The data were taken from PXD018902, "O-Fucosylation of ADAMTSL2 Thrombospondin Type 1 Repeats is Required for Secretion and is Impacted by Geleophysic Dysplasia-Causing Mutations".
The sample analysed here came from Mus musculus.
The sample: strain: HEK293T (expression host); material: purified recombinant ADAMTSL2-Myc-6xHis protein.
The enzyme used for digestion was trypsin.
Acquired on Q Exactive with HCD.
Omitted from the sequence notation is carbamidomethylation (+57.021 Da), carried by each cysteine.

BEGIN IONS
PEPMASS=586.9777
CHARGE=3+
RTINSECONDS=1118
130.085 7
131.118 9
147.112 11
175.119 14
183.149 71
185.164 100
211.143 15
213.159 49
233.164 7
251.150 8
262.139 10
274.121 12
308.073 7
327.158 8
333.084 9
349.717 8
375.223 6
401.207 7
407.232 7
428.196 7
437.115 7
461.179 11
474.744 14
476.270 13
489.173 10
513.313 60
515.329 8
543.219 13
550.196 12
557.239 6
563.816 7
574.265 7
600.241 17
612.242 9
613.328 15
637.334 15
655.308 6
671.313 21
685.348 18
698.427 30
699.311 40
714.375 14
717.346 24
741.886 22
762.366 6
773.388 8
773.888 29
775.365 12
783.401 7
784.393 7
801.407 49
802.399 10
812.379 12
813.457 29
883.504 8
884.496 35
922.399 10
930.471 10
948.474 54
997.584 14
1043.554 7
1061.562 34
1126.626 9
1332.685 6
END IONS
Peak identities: 175.12 is y1, 513.31 is y4, 698.43 is y6, 349.72 is y6++, 813.46 is y7, 407.23 is y7++, 884.50 is y8, 997.58 is y9, 1126.63 is y10, 563.82 is y10++, 637.33 is y11++, 717.35 is y12++, 773.89 is y13++, 213.16 is b2, 685.35 is y12-CH4SO++, 741.89 is y13-CH4SO++, 784.39 is b14-NH3++, 185.16 is a2, 437.12 is int(CM[+15.9949]E), 550.20 is int(LCM[+15.9949]E)
Sequence: LVLCM[+15.9949]ELAN[+0.9840]GKPQIR, very high, 99%
Modified residues: oxidation on M5 and deamidation on N9 | Precursor error: -3.1 ppm | Matched intensity: 44% | Cleavages seen: 10 of 14 | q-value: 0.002 | Protein match: ADAMTS-like protein 2 (Adamtsl2, Q7TSK7) | Protein's organism: Mus musculus | Precursor neutral mass: 1757.911 Da | Order not fixed by the main ion series: L1-V2, G10-K11, P12-I14